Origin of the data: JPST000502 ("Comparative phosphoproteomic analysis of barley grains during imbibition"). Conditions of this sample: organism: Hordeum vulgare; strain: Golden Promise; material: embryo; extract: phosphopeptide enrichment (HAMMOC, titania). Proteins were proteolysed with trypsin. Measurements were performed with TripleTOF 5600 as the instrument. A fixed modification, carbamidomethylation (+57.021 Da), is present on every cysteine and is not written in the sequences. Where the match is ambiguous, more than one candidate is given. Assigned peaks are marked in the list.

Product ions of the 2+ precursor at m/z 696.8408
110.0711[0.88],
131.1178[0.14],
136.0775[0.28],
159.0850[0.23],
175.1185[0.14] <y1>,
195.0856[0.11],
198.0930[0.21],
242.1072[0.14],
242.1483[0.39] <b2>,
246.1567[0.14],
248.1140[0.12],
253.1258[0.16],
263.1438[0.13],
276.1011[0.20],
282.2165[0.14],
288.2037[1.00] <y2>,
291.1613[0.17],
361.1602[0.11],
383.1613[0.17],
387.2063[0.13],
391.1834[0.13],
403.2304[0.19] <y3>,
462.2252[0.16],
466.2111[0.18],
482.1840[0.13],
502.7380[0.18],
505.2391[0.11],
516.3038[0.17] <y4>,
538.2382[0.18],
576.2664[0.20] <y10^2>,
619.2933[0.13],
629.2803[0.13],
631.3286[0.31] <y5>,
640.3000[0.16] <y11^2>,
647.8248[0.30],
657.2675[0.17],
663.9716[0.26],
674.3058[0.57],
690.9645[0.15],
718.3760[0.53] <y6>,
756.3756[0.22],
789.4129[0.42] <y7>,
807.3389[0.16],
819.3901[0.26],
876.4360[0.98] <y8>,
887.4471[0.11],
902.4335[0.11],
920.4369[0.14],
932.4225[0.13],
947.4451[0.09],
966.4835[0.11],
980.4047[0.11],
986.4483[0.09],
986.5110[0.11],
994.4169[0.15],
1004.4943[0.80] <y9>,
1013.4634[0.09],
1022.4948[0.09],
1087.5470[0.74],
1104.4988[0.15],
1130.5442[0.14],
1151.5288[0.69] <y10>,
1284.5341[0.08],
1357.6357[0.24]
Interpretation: LQM(ox)QSASDLDLR
Conf.: firm
Chemical formula: C56H97N17O22S; Theoretical neutral mass: 1391.6715 Da; Mass error: -3.2 ppm; Share of listed intensity explained: 39%; Backbone bonds with an ion: 11 of 11; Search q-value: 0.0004; Measured neutral mass: 1391.667 Da; Order taken from the database: none